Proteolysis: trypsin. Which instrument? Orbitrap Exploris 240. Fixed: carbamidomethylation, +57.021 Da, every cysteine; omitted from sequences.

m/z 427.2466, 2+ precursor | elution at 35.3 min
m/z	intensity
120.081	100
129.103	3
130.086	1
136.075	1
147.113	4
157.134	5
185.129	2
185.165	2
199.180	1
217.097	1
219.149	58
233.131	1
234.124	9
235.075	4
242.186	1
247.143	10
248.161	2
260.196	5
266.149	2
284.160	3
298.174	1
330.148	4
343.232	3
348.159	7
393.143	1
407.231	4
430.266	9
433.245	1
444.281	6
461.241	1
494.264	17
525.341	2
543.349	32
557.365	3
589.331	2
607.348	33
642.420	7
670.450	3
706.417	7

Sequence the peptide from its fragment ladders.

A precursor at m/z 427.2466 with charge 2+ means a neutral mass of 852.479 Da.

y series read C-terminus first; origin at water plus a proton (19.018):
y1 147.113: +128.095 = K
y2 260.196: +113.083 = L/I
y3 407.231: +147.035 = M(+15.99)
y4 494.264: +87.033 = S
y5 607.348: +113.084 = L/I
y6 706.417: +99.069 = V
The whole peptide (MH+) lies 147.07 above the last y ion, matching F

The peptide comes out as FVISM(ox)IK, calculated mass 852.478 Da. The ladders do not distinguish L from I.

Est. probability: 99%
Explained peaks:
| m/z | ion |
|---|---|
| 120.081 | imm F |
| 129.103 | y1-H2O+ |
| 130.086 | y1-NH3+ |
| 147.113 | y1+ |
| 219.149 | a2+ |
| 235.075 | internal SM(ox) |
| 242.186 | y2-H2O+ |
| 247.143 | b2+ |
| 260.196 | y2+ |
| 330.148 | internal ISM(ox)-H2O |
| 343.232 | y3-CH4SO+ |
| 348.159 | internal ISM(ox) |
| 407.231 | y3+ |
| 430.266 | y4-CH4SO+ |
| 461.241 | internal ISM(ox)I |
| 494.264 | y4+ |
| 543.349 | y5-CH4SO+ |
| 589.331 | y5-H2O+ |
| 607.348 | y5+ |
| 642.420 | y6-CH4SO+ |
| 706.417 | y6+ |